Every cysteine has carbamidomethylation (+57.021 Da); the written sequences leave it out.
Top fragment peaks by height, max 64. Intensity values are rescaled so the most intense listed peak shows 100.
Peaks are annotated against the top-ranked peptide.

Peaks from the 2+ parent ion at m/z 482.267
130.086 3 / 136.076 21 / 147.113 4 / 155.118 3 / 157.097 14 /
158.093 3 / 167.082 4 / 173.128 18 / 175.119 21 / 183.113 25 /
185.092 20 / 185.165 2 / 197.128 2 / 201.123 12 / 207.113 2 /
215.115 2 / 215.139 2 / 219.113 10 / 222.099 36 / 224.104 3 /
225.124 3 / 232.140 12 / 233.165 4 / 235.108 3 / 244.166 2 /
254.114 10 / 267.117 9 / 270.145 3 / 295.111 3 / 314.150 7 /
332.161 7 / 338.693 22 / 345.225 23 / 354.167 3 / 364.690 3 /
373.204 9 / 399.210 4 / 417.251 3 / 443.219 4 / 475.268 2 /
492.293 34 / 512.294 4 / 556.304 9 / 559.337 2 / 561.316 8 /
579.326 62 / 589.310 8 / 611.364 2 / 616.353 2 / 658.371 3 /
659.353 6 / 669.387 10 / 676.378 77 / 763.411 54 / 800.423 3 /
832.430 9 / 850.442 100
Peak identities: y1+ +R (175.119); y2+ +G (232.140); y3+ +I (345.225); y4+ +F (492.293); y5+ +S (579.326); y6+ +P (676.378); y6++ (338.693); y7+ +S (763.411); y8+ +S (850.442); b2+ +IS (201.123); y1-NH3+ (158.093); y2-NH3+ (215.115); y4-NH3+ (475.268); y5-H2O+ (561.316); y6-H2O+ (658.371); y6-NH3+ (659.353); y7-H2O++ (373.204); y8-H2O+ (832.430); b2-H2O+ (183.113); b3-H2O+ (270.145); a2+ (173.128); internal SP-CO (157.097); internal SP-H2O (167.082); internal SP (185.092); internal SF-CO (207.113); internal SF (235.108); internal PSF-H2O (314.150); internal PSF (332.161)
Rank 1: ISSPSFIGR
Match confidence: 99%
Next best: none
Modifications: none | Theoretical neutral mass: 962.5185 Da | Intensity explained: 76% | Bonds covered: 8 of 8 | From protein: Serine/threonine-protein phosphatase 6 regulatory subunit 3 (KK1_040273, A0A151R7J9) | Organism: Cajanus cajan | Observed mass: 962.519 Da | Residues the ladder does not order: none

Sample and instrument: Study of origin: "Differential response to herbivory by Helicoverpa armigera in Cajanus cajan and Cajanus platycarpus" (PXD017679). The specimen is from Cajanus cajan. Sample conditions: material: leaf. Digest: trypsin. Acquired on Q Exactive HF.